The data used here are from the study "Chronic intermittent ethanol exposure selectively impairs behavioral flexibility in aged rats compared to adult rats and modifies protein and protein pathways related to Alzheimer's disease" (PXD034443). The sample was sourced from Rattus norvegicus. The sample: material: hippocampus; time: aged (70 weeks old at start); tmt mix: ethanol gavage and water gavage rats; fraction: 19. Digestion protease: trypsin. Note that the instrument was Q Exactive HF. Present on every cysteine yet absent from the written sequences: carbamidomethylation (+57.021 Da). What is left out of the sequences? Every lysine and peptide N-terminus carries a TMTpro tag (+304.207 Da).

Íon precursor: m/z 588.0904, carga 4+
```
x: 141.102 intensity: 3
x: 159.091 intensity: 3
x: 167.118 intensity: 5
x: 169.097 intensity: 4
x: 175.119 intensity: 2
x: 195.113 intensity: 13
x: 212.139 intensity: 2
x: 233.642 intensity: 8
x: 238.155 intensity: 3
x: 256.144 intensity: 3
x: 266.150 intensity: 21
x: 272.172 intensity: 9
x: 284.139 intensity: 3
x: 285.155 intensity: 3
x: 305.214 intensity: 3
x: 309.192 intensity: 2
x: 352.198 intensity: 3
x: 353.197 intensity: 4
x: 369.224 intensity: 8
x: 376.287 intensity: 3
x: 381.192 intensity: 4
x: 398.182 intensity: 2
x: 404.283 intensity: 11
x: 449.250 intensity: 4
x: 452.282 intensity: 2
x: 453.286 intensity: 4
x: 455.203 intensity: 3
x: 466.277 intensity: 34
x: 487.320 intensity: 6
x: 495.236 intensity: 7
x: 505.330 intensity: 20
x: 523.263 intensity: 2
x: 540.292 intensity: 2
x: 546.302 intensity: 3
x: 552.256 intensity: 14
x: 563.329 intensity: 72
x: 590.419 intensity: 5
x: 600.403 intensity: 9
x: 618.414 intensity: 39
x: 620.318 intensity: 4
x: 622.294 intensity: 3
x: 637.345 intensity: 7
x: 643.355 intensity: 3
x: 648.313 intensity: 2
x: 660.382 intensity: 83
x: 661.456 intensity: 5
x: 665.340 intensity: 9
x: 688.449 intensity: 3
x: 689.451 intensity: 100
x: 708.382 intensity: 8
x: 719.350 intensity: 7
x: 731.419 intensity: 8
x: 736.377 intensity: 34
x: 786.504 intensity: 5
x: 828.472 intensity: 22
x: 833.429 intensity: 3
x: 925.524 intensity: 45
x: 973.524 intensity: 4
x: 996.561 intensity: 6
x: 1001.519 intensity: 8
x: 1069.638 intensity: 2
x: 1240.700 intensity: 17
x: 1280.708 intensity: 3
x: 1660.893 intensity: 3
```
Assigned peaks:
m/z 175.119: y1+ +R
m/z 272.172: y2+ +P
m/z 369.224: y3+ +P
m/z 466.277: y4+ +P
m/z 233.642: y4++
m/z 563.329: y5+ +P
m/z 660.382: y6+ +P
m/z 731.419: y7+ +A
m/z 828.472: y8+ +P
m/z 925.524: y9+ +P
m/z 996.561: y10+ +A
m/z 1280.708: y13+ +NGL
m/z 1660.893: y16+ +PPW
m/z 404.283: b1+ +V
m/z 505.330: b2+ +T
m/z 618.414: b3+ +L
m/z 689.451: b4+ +A
m/z 786.504: b5+ +P
m/z 1069.638: b7+ +PW
m/z 1240.700: b9+ +NG
m/z 352.198: y3-NH3+
m/z 449.250: y4-NH3+
m/z 546.302: y5-NH3+
m/z 643.355: y6-NH3+
m/z 487.320: b2-H2O+
m/z 600.403: b3-H2O+
m/z 376.287: a1+
m/z 590.419: a3+
m/z 661.456: a4+
m/z 141.102: AP-CO internal
m/z 167.118: PP-CO internal
m/z 169.097: AP internal
m/z 195.113: PP internal
m/z 256.144: PW-CO internal
m/z 266.150: APP internal
m/z 284.139: PW internal
m/z 285.155: NGL internal
m/z 381.192: PPW internal
m/z 398.182: PWN internal
m/z 455.203: PWNG internal
m/z 495.236: PPWN internal
m/z 552.256: PPWNG internal
m/z 665.340: PPWNGL internal
m/z 159.091: Imm-W
m/z 305.214: tag ion
Peptide call: VTLAPPWNGLAPPAPPPPPR
Assignment confidence: 99%
PTMs: only the fixed ones; Chemical formula: C106[13C]7H174N26[15N]2O26; Theoretical neutral mass: 2348.3330 Da; Matched intensity: 86%; Residues whose order the peaks leave open: P6-W7, N8-G9